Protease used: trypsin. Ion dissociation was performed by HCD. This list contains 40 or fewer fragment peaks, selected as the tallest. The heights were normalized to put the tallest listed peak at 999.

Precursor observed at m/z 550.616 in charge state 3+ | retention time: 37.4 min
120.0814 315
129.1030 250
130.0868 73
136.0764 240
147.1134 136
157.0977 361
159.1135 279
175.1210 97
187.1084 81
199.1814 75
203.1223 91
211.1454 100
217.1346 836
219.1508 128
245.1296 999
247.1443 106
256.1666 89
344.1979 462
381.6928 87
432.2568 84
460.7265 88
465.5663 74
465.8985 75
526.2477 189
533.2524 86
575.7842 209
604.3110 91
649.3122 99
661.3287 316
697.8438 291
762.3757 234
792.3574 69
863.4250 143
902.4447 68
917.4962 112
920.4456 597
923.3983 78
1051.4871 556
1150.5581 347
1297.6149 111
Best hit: VGVPFVMGTTGGDREK
Reliability: secure
Modifications: none | Intensity explained: 84% | Bonds covered: 12 of 15 | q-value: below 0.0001 | Observed mass: 1648.826 Da
Explained peaks: 147.1134 y1, 432.2568 y3, 604.3110 y5, 661.3287 y6, 762.3757 y7, 381.6928 y7^2+, 863.4250 y8, 920.4456 y9, 460.7265 y9^2+, 1051.4871 y10, 526.2477 y10^2+, 1150.5581 y11, 575.7842 y11^2+, 1297.6149 y12, 649.3122 y12^2+, 697.8438 y13^2+, 465.5663 y13^3+, 157.0977 b2, 256.1666 b3, 130.0868 y1-NH3, 129.1030 a2, 217.1346 internal PF-CO, 219.1508 internal FV-CO, 245.1296 internal PF, 247.1443 internal FV, 344.1979 internal VPF, 120.0814 F immonium, 465.8985 y13^3+ M+1